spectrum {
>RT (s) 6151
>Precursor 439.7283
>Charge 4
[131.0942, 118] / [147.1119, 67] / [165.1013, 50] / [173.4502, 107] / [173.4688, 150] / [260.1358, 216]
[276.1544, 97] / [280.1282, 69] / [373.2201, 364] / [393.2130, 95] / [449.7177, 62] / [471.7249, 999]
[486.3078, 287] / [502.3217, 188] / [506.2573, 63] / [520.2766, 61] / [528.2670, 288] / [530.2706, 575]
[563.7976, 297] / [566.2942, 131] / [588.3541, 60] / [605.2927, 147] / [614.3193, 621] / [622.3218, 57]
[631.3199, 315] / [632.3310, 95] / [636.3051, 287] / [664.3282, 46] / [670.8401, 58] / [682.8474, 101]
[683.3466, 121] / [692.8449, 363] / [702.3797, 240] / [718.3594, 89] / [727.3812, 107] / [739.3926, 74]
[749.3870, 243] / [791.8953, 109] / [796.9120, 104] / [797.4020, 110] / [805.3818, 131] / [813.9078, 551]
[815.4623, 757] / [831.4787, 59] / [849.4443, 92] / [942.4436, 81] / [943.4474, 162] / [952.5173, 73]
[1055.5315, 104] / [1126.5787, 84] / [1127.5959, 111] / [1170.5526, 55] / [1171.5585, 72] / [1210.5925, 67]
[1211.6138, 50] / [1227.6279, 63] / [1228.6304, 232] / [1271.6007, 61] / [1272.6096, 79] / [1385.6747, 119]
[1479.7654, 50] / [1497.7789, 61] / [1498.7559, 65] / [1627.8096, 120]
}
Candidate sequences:
* FDLHTSSHLDTLLEK [very high]
Chemical formula: C78H122N20O26
Theoretical neutral mass: 1754.8839 Da
Bond coverage: 14 of 14
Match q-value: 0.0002
Protein match: Serine/threonine-protein phosphatase 6 regulatory subunit 1 (Ppp6r1, Q7TSI3)
Residues: 5-19
Taxon: Mus musculus
Neutral mass: 1754.884 Da
Stretches of unproven order: none
Peak labels: 131.0942 z1, 147.1119 y1, 165.1013 c1, 260.1358 z2, 276.1544 y2, 280.1282 c2, 373.2201 z3, 393.2130 c3, 471.7249 c8(2+), 486.3078 z4, 502.3217 y4, 520.2766 z9(2+), 528.2670 c9(2+), 530.2706 c4, 563.7976 z10(2+), 614.3193 z11(2+), 631.3199 c5, 636.3051 c11(2+), 682.8474 z12(2+), 683.3466 z12(2+) isotope, 692.8449 c12(2+), 702.3797 z6, 718.3594 c6, 739.3926 z13(2+), 749.3870 c13(2+), 796.9120 z14(2+), 805.3818 c7, 813.9078 c14(2+), 815.4623 z7, 831.4787 y7, 942.4436 c8, 952.5173 z8, 1055.5315 c9, 1126.5787 z10, 1127.5959 z10+H, 1170.5526 c10, 1171.5585 c10 isotope, 1227.6279 z11, 1271.6007 c11, 1272.6096 c11 isotope, 1497.7789 c13

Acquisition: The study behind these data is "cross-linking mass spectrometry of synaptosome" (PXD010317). Biological source: Mus musculus. The sample: run type: fraction series; strain: C57BL/6; material: hippocampus; extract: synaptosome fraction; treatment: DSSO cross-linking; fraction: SCX fraction 18. The enzyme used for digestion was trypsin. The instrument was LTQ Orbitrap Elite, and the fragmentation method was ETD.